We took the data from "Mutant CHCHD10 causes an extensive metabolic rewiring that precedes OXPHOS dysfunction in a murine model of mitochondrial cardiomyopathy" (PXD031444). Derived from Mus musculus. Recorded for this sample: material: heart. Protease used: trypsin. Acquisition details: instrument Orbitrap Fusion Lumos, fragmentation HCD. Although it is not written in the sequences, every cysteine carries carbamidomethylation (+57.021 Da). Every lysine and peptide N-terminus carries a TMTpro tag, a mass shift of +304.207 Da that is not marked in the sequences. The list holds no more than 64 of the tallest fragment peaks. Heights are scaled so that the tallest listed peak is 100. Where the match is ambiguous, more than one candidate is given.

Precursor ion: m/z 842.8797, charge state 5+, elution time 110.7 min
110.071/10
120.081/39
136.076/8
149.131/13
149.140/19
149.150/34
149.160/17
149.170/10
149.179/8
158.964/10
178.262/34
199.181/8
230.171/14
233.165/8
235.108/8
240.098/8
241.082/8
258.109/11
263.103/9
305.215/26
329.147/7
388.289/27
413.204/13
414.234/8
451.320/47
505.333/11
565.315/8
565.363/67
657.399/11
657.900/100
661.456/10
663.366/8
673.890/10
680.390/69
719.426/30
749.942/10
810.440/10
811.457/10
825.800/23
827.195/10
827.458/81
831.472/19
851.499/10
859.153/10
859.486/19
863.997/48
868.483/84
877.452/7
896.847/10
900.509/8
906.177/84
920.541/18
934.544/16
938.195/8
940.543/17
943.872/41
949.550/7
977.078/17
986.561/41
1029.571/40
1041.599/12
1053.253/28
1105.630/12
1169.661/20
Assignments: {"y1 +K": 451.32, "y2 +N": 565.36, "y3 +D": 680.39, "y4 +F": 827.46, "y4++": 414.23, "y5 +I": 940.54, "b2 +SI": 505.33, "b4 +VD": 719.43, "b6++ +YK": 657.90, "b8++ +PS": 749.94, "b10++ +LD": 864.00, "b11++ +L": 920.54, "b12++ +L": 977.08, "b13++ +E": 1041.60, "b14++ +Q": 1105.63, "b15++ +Q": 1169.66, "b16+++ +H": 825.80, "b18+++ +QL": 906.18, "b19+++ +I": 943.87, "b20+++ +Q": 986.56, "b21+++ +E": 1029.57, "b22+++ +A": 1053.25, "y3-NH3": 663.37, "y4-NH3": 810.44, "internal FD-CO": 235.11, "internal EQ-H2O": 240.10, "internal EQ": 258.11, "internal FD": 263.10, "internal QEA": 329.15, "internal PSLD": 413.20, "Imm-H": 110.07, "Imm-F": 120.08, "Imm-Y": 136.08, "cleaved tag": 305.22}
Suggested sequence: SIVDYKPSLDLLEQQHQLIQEALIFDNK
Certainty: near certain, 99%
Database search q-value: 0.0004; Organism: Mus musculus; Observed mass: 4209.362 Da